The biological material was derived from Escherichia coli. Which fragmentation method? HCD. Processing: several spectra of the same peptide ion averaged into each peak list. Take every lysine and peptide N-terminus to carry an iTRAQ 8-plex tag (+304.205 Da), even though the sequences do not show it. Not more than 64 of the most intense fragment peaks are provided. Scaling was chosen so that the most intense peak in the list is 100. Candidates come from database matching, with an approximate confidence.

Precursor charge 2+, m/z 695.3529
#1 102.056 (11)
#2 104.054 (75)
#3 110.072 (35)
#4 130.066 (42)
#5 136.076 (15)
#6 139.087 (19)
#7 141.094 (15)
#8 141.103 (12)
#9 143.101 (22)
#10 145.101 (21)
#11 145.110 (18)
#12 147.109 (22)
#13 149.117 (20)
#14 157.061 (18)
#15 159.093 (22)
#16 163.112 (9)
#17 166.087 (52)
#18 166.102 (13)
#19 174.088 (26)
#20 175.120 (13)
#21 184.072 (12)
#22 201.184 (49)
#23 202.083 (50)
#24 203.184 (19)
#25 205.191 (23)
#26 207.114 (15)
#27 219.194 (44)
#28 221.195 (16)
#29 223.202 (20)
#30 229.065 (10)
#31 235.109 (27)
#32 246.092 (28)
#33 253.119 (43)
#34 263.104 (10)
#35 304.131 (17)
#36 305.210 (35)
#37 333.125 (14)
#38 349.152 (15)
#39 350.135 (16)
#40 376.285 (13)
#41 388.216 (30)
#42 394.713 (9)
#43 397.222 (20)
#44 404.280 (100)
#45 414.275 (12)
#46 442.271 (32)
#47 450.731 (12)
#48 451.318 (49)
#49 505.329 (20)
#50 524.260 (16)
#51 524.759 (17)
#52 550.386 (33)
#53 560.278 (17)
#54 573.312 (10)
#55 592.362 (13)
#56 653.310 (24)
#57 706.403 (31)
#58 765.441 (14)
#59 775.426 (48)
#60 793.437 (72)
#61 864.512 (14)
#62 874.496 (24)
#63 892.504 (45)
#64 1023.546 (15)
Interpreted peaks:
| m/z | ion |
|---|---|
| 166.087 | y1 +F |
| 253.119 | y2 +S |
| 404.280 | b1 +V |
| 505.329 | b2 +T |
| 592.362 | b3 +S |
| 706.403 | b4 +N |
| 793.437 | b5 +S |
| 892.504 | b6 +V |
| 1023.546 | b7 +M |
| 235.109 | y2-H2O |
| 349.152 | y3-H2O |
| 350.135 | y3-NH3 |
| 775.426 | b5-H2O |
| 874.496 | b6-H2O |
| 376.285 | a1 |
| 765.441 | a5 |
| 864.512 | a6 |
| 333.125 | int MNS |
| 104.054 | Imm-M |
| 305.210 | whole tag |
Putative peptide: VTSNSVMNSF
Confidence: almost certain, 99%
Monoisotopic mass: 1388.6913 Da
Explained intensity: 42%
Source protein: Cytochrome bo(3) ubiquinol oxidase subunit 2 (cyoA, P0ABJ1)
Position in protein: 165-174
Protein's organism: Escherichia coli
Order taken from the database: none